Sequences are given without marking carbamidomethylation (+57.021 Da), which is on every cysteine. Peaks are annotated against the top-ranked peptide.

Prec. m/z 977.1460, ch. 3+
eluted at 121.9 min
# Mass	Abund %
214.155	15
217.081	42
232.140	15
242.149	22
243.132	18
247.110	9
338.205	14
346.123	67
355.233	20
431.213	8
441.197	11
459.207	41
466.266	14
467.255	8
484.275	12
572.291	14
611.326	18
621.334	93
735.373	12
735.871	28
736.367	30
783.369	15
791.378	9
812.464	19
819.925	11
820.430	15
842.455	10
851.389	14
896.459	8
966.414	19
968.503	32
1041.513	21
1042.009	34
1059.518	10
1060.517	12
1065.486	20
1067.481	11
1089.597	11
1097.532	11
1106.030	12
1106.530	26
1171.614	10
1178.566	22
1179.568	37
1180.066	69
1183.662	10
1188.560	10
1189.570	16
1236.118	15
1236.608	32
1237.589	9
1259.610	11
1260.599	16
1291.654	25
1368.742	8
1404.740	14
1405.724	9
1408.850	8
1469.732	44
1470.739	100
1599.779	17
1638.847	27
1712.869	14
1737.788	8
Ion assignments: {"y5": 621.334, "y6": 736.367, "y7": 851.389, "y8": 966.414, "y9": 1065.486, "y10": 1178.566, "y11": 1291.654, "y12": 1404.740, "y14": 1638.847, "y14^2": 819.925, "y18^2": 1041.513, "y19^2": 1106.030, "y20^2": 1179.568, "y21^2": 1236.118, "b2": 217.081, "b3": 346.123, "b4": 459.207, "b5": 572.291, "b19^2": 1097.532, "b4-H2O": 441.197, "a4": 431.213, "internal-EL": 243.132, "y14^2 iso1": 820.430, "y18^2 iso1": 1042.009, "y19^2 iso1": 1106.530, "y20^2 iso1": 1180.066}
Proposed sequence: SEELLFEGEEQPHLLLVDDDPTFTR, 99%
Chemical formula: C130H197N31O46 | Theoretical neutral mass: 2928.4029 Da | Precursor error: +4.5 ppm | Backbone bonds with an ion: 15 of 24 | Source protein: RoxR (roxR, Q9HVS8) | Organism: Pseudomonas aeruginosa
Likely interfering peptide: QLLEPLAEYLGDHEIGR, 2+, precursor 977.01. Ions: y2 232.140, b2 242.149, b3 355.233, b4 484.275, y5 611.326, y7 783.369, y8 896.459, y9 1059.518, y10 1188.560, y13 1469.732

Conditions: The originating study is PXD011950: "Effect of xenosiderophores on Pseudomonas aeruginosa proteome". The sample analysed here came from Pseudomonas aeruginosa PAO1. Sample details: strain: PAO1; material: cell lysate; medium: iron-starvation medium. The enzyme used for digestion was trypsin. Acquired on Q Exactive.